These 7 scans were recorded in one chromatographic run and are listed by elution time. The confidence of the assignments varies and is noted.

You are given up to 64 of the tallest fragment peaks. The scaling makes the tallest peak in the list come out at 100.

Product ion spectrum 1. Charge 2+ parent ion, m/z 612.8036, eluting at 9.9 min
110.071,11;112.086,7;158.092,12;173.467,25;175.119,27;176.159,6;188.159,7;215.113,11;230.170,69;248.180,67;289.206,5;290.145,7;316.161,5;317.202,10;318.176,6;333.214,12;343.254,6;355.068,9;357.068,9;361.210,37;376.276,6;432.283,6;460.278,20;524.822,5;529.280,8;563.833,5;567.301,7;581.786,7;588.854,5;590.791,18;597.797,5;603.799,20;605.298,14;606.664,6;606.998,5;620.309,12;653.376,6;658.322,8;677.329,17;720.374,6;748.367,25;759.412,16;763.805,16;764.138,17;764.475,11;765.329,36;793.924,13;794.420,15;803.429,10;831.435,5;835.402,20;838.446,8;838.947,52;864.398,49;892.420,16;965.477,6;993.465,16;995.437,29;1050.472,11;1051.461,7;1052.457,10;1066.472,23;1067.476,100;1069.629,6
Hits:
1. (+229.16)-MVC(+57.02)GASGTGR (prob. 0.99)
Source protein: Septin-type G domain-containing protein (CTHT_0011000, G0S0R8)
Organism: Chaetomium thermophilum
Neutral mass: 1223.593 Da
Peptide ends: one end was not made by the enzyme
Order not fixed by the main ion series: none
Fragment annotation:
110.071,11 <n/a>;112.086,7 <immonium R-NH3>;158.092,12 <y1-NH3>;173.467,25 <n/a>;175.119,27 <y1>;176.159,6 <n/a>;188.159,7 <n/a>;215.113,11 <y2-NH3>;230.170,69 <tag ion>;248.180,67 <n/a>;289.206,5 <n/a>;290.145,7 <n/a>;316.161,5 <y3-NH3>;317.202,10 <n/a>;318.176,6 <n/a>;333.214,12 <a1>;343.254,6 <n/a>;355.068,9 <n/a>;357.068,9 <n/a>;361.210,37 <b1>;376.276,6 <n/a>;432.283,6 <a2>;460.278,20 <b2>;524.822,5 <n/a>;529.280,8 <n/a>;563.833,5 <n/a>;567.301,7 <n/a>;581.786,7 <n/a>;588.854,5 <n/a>;590.791,18 <n/a>;597.797,5 <n/a>;603.799,20 <p-H2O²⁺>;605.298,14 <y7>;606.664,6 <n/a>;606.998,5 <n/a>;620.309,12 <b3>;653.376,6 <n/a>;658.322,8 <n/a>;677.329,17 <b4>;720.374,6 <a5>;748.367,25 <b5>;759.412,16 <n/a>;763.805,16 <n/a>;764.138,17 <n/a>;764.475,11 <n/a>;765.329,36 <y8>;793.924,13 <n/a>;794.420,15 <n/a>;803.429,10 <n/a>;831.435,5 <n/a>;835.402,20 <b6>;838.446,8 <n/a>;838.947,52 <n/a>;864.398,49 <y9>;892.420,16 <b7>;965.477,6 <a8>;993.465,16 <b8>;995.437,29 <n/a>;1050.472,11 <n/a>;1051.461,7 <n/a>;1052.457,10 <n/a>;1066.472,23 <n/a>;1067.476,100 <n/a>;1069.629,6 <n/a>

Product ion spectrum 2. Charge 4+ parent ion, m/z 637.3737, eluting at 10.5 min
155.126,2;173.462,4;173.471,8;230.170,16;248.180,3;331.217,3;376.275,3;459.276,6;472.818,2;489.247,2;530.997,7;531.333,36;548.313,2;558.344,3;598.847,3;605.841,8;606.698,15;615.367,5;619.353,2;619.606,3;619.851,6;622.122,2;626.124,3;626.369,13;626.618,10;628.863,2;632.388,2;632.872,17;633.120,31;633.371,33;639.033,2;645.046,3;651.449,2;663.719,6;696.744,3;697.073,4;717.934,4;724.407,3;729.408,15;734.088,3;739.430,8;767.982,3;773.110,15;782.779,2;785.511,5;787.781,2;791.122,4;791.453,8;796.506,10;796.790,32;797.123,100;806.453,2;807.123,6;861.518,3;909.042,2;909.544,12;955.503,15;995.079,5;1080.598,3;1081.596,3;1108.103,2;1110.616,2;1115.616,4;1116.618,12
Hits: unknown
Neutral mass: 2545.466 Da

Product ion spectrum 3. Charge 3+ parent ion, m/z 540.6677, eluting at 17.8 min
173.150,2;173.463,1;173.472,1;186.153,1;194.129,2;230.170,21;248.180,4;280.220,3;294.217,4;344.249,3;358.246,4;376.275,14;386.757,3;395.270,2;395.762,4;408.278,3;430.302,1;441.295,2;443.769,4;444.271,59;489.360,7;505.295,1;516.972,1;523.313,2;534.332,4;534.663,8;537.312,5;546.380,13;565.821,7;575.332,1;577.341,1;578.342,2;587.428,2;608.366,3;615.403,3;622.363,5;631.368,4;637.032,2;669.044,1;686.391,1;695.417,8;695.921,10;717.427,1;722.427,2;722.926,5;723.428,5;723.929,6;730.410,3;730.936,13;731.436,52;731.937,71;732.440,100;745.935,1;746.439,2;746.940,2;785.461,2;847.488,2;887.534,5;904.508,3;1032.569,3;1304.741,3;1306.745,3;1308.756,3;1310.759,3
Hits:
1. (+229.16)-K(+229.16)QGDWGLK(+229.16) via the M+1 peak (prob. 0.99)
Source protein: Uncharacterized protein (CTHT_0038060, G0S898)
Organism: Chaetomium thermophilum
Neutral mass: 1618.981 Da (M+1 peak)
Order not fixed by the main ion series: none
Fragment annotation:
173.150,2 <n/a>;173.463,1 <n/a>;173.472,1 <n/a>;186.153,1 <n/a>;194.129,2 <n/a>;230.170,21 <tag ion>;248.180,4 <n/a>;280.220,3 <n/a>;294.217,4 <b1²⁺>;344.249,3 <n/a>;358.246,4 <b2²⁺>;376.275,14 <y1>;386.757,3 <b3²⁺>;395.270,2 <n/a>;395.762,4 <n/a>;408.278,3 <n/a>;430.302,1 <n/a>;441.295,2 <n/a>;443.769,4 <n/a>;444.271,59 <b4²⁺>;489.360,7 <y2>;505.295,1 <n/a>;516.972,1 <n/a>;523.313,2 <n/a>;534.332,4 <p-H2O³⁺>;534.663,8 <p-NH3³⁺>;537.312,5 <b5²⁺>;546.380,13 <y3>;565.821,7 <b6²⁺>;575.332,1 <n/a>;577.341,1 <n/a>;578.342,2 <n/a>;587.428,2 <b1>;608.366,3 <n/a>;615.403,3 <n/a>;622.363,5 <b7²⁺>;631.368,4 <n/a>;637.032,2 <n/a>;669.044,1 <n/a>;686.391,1 <n/a>;695.417,8 <n/a>;695.921,10 <n/a>;717.427,1 <n/a>;722.427,2 <n/a>;722.926,5 <n/a>;723.428,5 <n/a>;723.929,6 <n/a>;730.410,3 <n/a>;730.936,13 <n/a>;731.436,52 <n/a>;731.937,71 <n/a>;732.440,100 <n/a>;745.935,1 <n/a>;746.439,2 <n/a>;746.940,2 <n/a>;785.461,2 <n/a>;847.488,2 <y5>;887.534,5 <b4>;904.508,3 <y6>;1032.569,3 <y7>;1304.741,3 <n/a>;1306.745,3 <n/a>;1308.756,3 <n/a>;1310.759,3 <n/a>

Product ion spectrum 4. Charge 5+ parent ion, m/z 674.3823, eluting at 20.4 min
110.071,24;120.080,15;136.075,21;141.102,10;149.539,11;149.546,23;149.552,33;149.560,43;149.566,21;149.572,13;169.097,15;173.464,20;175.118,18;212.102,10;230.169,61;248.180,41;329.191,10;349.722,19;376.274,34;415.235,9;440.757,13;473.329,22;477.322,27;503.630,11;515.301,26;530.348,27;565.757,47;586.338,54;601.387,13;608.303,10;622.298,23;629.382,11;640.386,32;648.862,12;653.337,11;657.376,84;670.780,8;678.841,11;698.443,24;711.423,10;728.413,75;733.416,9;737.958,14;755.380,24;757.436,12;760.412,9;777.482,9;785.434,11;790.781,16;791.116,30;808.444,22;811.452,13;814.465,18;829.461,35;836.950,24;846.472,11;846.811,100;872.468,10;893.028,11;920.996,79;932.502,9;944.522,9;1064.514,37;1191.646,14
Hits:
1. (+229.16)-VGEAAATPATAK(+229.16)PAGPPK(+229.16)PPDFQFSAR via the M+1 peak (prob. 0.99)
Source protein: Putative pre-mRNA splicing factor (CTHT_0011550, G0S0X2)
Organism: Chaetomium thermophilum
Neutral mass: 3366.875 Da (M+1 peak)
Order not fixed by the main ion series: V1-E3, T10-A11, P16-K18, P19-D21, F22-A26
Fragment annotation:
110.071,24 <n/a>;120.080,15 <immonium F>;136.075,21 <n/a>;141.102,10 <internal-PA-CO>;149.539,11 <n/a>;149.546,23 <n/a>;149.552,33 <n/a>;149.560,43 <n/a>;149.566,21 <n/a>;149.572,13 <n/a>;169.097,15 <internal-PA>;173.464,20 <n/a>;175.118,18 <y1>;212.102,10 <n/a>;230.169,61 <tag ion>;248.180,41 <n/a>;329.191,10 <n/a>;349.722,19 <n/a>;376.274,34 <n/a>;415.235,9 <n/a>;440.757,13 <n/a>;473.329,22 <n/a>;477.322,27 <n/a>;503.630,11 <n/a>;515.301,26 <b3>;530.348,27 <internal-TAK(+229.16)>;565.757,47 <n/a>;586.338,54 <b4>;601.387,13 <internal-ATAK(+229.16)>;608.303,10 <n/a>;622.298,23 <n/a>;629.382,11 <a5>;640.386,32 <n/a>;648.862,12 <n/a>;653.337,11 <n/a>;657.376,84 <b5>;670.780,8 <p-NH3⁵⁺>;678.841,11 <n/a>;698.443,24 <internal-PATAK(+229.16)>;711.423,10 <n/a>;728.413,75 <b6>;733.416,9 <y16³⁺>;737.958,14 <n/a>;755.380,24 <y6>;757.436,12 <n/a>;760.412,9 <n/a>;777.482,9 <internal-PAGPPK(+229.16)>;785.434,11 <n/a>;790.781,16 <y18³⁺>;791.116,30 <y18³⁺ M+1>;808.444,22 <y12²⁺>;811.452,13 <b7-H2O>;814.465,18 <y19³⁺>;829.461,35 <b7>;836.950,24 <y13²⁺>;846.472,11 <n/a>;846.811,100 <y20³⁺>;872.468,10 <y14²⁺>;893.028,11 <n/a>;920.996,79 <y15²⁺>;932.502,9 <n/a>;944.522,9 <n/a>;1064.514,37 <y9>;1191.646,14 <n/a>

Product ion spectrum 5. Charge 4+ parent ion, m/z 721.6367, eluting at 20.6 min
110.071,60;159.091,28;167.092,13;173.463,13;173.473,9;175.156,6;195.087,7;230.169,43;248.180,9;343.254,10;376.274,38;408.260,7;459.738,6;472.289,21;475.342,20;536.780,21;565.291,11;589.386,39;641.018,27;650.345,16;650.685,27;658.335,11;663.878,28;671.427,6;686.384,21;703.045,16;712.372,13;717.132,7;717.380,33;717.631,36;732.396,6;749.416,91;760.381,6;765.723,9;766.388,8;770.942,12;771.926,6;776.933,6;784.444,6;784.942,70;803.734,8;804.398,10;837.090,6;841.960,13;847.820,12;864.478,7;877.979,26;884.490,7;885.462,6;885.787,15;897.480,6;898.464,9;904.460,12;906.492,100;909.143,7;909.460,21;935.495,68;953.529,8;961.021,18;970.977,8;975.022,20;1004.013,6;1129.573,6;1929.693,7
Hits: not identified
Neutral mass: 2882.518 Da

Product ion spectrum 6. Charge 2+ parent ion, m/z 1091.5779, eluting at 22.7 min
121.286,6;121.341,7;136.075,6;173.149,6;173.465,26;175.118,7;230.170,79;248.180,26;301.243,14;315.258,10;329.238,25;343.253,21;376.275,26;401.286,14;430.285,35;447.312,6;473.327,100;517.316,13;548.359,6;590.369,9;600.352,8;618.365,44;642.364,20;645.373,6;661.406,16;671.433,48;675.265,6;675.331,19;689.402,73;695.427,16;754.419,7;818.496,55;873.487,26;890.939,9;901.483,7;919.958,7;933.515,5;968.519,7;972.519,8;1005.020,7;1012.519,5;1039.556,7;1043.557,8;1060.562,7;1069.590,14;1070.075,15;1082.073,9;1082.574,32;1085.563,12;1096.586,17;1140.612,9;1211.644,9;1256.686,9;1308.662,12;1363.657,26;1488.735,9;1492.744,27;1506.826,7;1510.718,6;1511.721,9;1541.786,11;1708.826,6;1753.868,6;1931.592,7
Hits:
1. (+229.16)-VTSTAPSPDYDFPTPK(+229.16) via the M+1 peak (prob. 0.99)
Source protein: leucine--tRNA ligase (CTHT_0067600, G0SGU5)
Organism: Chaetomium thermophilum
Neutral mass: 2181.141 Da (M+1 peak)
Order not fixed by the main ion series: P6-S7, P8-D9, P13-T14
Fragment annotation:
121.286,6 <n/a>;121.341,7 <n/a>;136.075,6 <immonium Y>;173.149,6 <n/a>;173.465,26 <n/a>;175.118,7 <n/a>;230.170,79 <tag ion>;248.180,26 <n/a>;301.243,14 <a1>;315.258,10 <n/a>;329.238,25 <b1>;343.253,21 <n/a>;376.275,26 <y1>;401.286,14 <n/a>;430.285,35 <b2>;447.312,6 <n/a>;473.327,100 <y2>;517.316,13 <b3>;548.359,6 <n/a>;590.369,9 <a4>;600.352,8 <b4-H2O>;618.365,44 <b4>;642.364,20 <n/a>;645.373,6 <n/a>;661.406,16 <a5>;671.433,48 <y4>;675.265,6 <internal-PSPDYD>;675.331,19 <n/a>;689.402,73 <b5>;695.427,16 <n/a>;754.419,7 <n/a>;818.496,55 <y5>;873.487,26 <b7>;890.939,9 <n/a>;901.483,7 <n/a>;919.958,7 <n/a>;933.515,5 <y6>;968.519,7 <n/a>;972.519,8 <n/a>;1005.020,7 <n/a>;1012.519,5 <n/a>;1039.556,7 <n/a>;1043.557,8 <n/a>;1060.562,7 <n/a>;1069.590,14 <n/a>;1070.075,15 <n/a>;1082.073,9 <p-H2O²⁺>;1082.574,32 <p-H2O²⁺ M+1>;1085.563,12 <b9>;1096.586,17 <y7>;1140.612,9 <n/a>;1211.644,9 <n/a>;1256.686,9 <n/a>;1308.662,12 <y9>;1363.657,26 <b11>;1488.735,9 <n/a>;1492.744,27 <y11>;1506.826,7 <n/a>;1510.718,6 <b12>;1511.721,9 <b12 M+1>;1541.786,11 <n/a>;1708.826,6 <b14>;1753.868,6 <n/a>;1931.592,7 <n/a>

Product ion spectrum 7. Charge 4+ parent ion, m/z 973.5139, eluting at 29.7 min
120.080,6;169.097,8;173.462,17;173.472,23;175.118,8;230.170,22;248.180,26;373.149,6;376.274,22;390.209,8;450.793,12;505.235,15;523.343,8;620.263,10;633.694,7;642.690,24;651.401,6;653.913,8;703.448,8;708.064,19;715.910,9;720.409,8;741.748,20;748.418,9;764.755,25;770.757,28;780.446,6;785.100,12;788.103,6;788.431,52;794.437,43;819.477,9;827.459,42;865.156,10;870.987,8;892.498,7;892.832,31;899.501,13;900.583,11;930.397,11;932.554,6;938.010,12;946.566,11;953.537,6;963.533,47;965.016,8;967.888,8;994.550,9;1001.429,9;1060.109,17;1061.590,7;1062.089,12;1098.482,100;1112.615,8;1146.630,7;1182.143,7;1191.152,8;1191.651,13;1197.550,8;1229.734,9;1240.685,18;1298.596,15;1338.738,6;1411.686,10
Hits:
1. (+229.16)-K(+229.16)QLLHEVVIQEDLDPFQ(+0.98)C(+57.02)SAETAEQFK(+229.16) (prob. 0.55)
2. (+229.16)-K(+229.16)QLLHEVVIQEDLDPFQC(+57.02)SAETAEQFK(+229.16) via the M+1 peak (prob. 0.30)
Deamidation and a 13C precursor both add about 1 Da.
Source protein: Fatty acid synthase subunit alpha (CTHT_0037740, G0S866)
Organism: Chaetomium thermophilum
Neutral mass: 3890.026 Da
Fragment annotation, taking the likeliest candidate:
120.080,6 <immonium F>;169.097,8 <n/a>;173.462,17 <n/a>;173.472,23 <n/a>;175.118,8 <n/a>;230.170,22 <tag ion>;248.180,26 <n/a>;373.149,6 <n/a>;376.274,22 <y1>;390.209,8 <n/a>;450.793,12 <n/a>;505.235,15 <n/a>;523.343,8 <y2>;620.263,10 <n/a>;633.694,7 <n/a>;642.690,24 <n/a>;651.401,6 <y3>;653.913,8 <b7²⁺>;703.448,8 <b8²⁺>;708.064,19 <n/a>;715.910,9 <n/a>;720.409,8 <n/a>;741.748,20 <n/a>;748.418,9 <n/a>;764.755,25 <n/a>;770.757,28 <n/a>;780.446,6 <y4>;785.100,12 <n/a>;788.103,6 <n/a>;788.431,52 <n/a>;794.437,43 <n/a>;819.477,9 <n/a>;827.459,42 <n/a>;865.156,10 <n/a>;870.987,8 <n/a>;892.498,7 <n/a>;892.832,31 <n/a>;899.501,13 <n/a>;900.583,11 <n/a>;930.397,11 <n/a>;932.554,6 <n/a>;938.010,12 <n/a>;946.566,11 <n/a>;953.537,6 <n/a>;963.533,47 <n/a>;965.016,8 <n/a>;967.888,8 <n/a>;994.550,9 <n/a>;1001.429,9 <n/a>;1060.109,17 <b14²⁺>;1061.590,7 <n/a>;1062.089,12 <n/a>;1098.482,100 <n/a>;1112.615,8 <n/a>;1146.630,7 <n/a>;1182.143,7 <n/a>;1191.152,8 <n/a>;1191.651,13 <n/a>;1197.550,8 <n/a>;1229.734,9 <n/a>;1240.685,18 <n/a>;1298.596,15 <n/a>;1338.738,6 <n/a>;1411.686,10 <n/a>

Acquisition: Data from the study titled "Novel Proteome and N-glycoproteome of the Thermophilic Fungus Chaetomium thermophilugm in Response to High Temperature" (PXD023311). Material from Thermochaetoides thermophila was analysed. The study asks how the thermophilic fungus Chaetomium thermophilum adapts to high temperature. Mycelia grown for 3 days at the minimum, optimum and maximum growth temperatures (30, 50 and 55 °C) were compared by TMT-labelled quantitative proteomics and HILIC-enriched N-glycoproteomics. Sample conditions: strain: CGMCC 3.17990; material: mycelium; medium: CCM medium; time: 3 days growth; temperature: 30, 50 and 55 °C mixed in one TMT set; fraction: 18. Enzymatic digestion was performed using trypsin. Instrument = Q Exactive Plus; fragmentation = HCD.